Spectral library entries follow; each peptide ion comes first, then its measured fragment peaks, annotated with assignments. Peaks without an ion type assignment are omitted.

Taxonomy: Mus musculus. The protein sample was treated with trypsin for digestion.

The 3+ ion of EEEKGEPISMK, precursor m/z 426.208
(102.055,42) <a1>
(104.053,7) <imm M>
(129.102,100) <y1-H2O>
(130.086,44) <y1-NH3>
(147.113,80) <y1>
(231.097,8) <a2>
(241.081,23) <b2-H2O>
(278.153,20) <y2>
(280.166,6) <internal-PIS-H2O>
(288.164,46) <y5++>
(298.176,17) <internal-PIS>
(315.165,10) <internal-EKG>
(365.185,94) <y3>
(370.123,5) <b3-H2O>
(444.210,7) <internal-EEKG>
(478.270,28) <y4>
(555.238,28) <b5-H2O>
(575.323,49) <y5>
(684.282,48) <b6-H2O>
(761.380,11) <y7>
(781.333,10) <b7-H2O>
Confidence: 99%

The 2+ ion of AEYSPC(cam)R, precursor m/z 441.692
(102.055,25) <imm E>
(112.087,3) <imm R-NH3>
(136.076,56) <imm Y>
(158.092,4) <y1-NH3>
(167.081,20) <internal-SP-H2O>
(173.092,61) <a2>
(175.119,24) <y1>
(185.092,10) <internal-SP>
(201.087,40) <b2>
(223.108,9) <internal-YS-CO>
(251.101,7) <internal-YS>
(260.119,3) <y4++>
(335.148,4) <y2>
(415.176,16) <y3-NH3>
(432.201,42) <y3>
(502.207,3) <y4-NH3>
(519.234,44) <y4>
(664.287,8) <y5-H2O>
(682.297,100) <y5>
(793.324,7) <y6-H2O>
(811.338,4) <y6>
Confidence: 99%

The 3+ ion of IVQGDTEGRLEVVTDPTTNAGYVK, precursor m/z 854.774
(101.071,21) <imm Q>
(129.102,9) <y1-H2O>
(130.086,6) <y1-NH3>
(136.076,5) <imm Y>
(147.113,14) <y1>
(171.112,4) <internal-PT-CO>
(171.149,3) <internal-VV-CO>
(173.129,5) <internal-VT-CO>
(183.113,4) <internal-VT-H2O>
(185.165,74) <a2>
(186.087,4) <internal-QG>
(199.107,3) <internal-PT>
(199.143,3) <internal-VV>
(201.123,7) <internal-VT>
(213.160,34) <b2>
(217.081,4) <internal-DT>
(228.134,8) <internal-VQ>
(246.181,12) <y2>
(301.113,6) <internal-QGD>
(341.218,12) <b3>
(409.243,5) <y3>
(466.266,11) <y4>
(475.751,29) <y9++>
(537.305,9) <y5>
(583.791,4) <y11++>
(599.807,11) <b11++>
(634.317,4) <y6-NH3>
(649.339,4) <b12++>
(651.347,10) <y6>
(752.394,12) <y7>
(910.484,6) <y17++>
(932.482,6) <y9-H2O>
(933.466,3) <y9-NH3>
(950.493,100) <y9>
(975.002,3) <y18++>
(1025.524,13) <y19++>
(1065.521,20) <y10>
(1083.035,7) <y20++>
(1103.038,3) <y21-NH3++>
(1111.552,40) <y21++>
(1166.574,39) <y11>
(1175.585,30) <y22++>
(1198.608,14) <b11>
(1225.122,5) <y23++>
(1265.629,8) <y12>
(1297.673,11) <b12>
(1364.710,5) <y13>
(1396.731,6) <b13>
(1612.820,8) <b15>
Confidence: 95%